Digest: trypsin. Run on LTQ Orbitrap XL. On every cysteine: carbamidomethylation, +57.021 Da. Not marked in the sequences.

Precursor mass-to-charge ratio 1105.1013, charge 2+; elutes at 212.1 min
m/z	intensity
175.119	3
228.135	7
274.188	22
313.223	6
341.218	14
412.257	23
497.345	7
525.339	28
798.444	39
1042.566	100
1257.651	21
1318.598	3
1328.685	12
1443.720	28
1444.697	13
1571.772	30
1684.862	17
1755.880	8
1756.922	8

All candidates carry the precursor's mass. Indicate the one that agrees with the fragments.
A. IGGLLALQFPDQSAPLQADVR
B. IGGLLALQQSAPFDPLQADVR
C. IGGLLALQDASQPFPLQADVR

Option C: IGGLLALQDASQPFPLQADVR.

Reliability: very strong
Marked peaks:
175.119 → y1
228.135 → b3
274.188 → y2
313.223 → a4
341.218 → b4
497.345 → a6
525.339 → b6
798.444 → y7
1042.566 → y9
1257.651 → y11
1328.685 → y12
1443.720 → y13
1571.772 → y14
1684.862 → y15
1755.880 → y16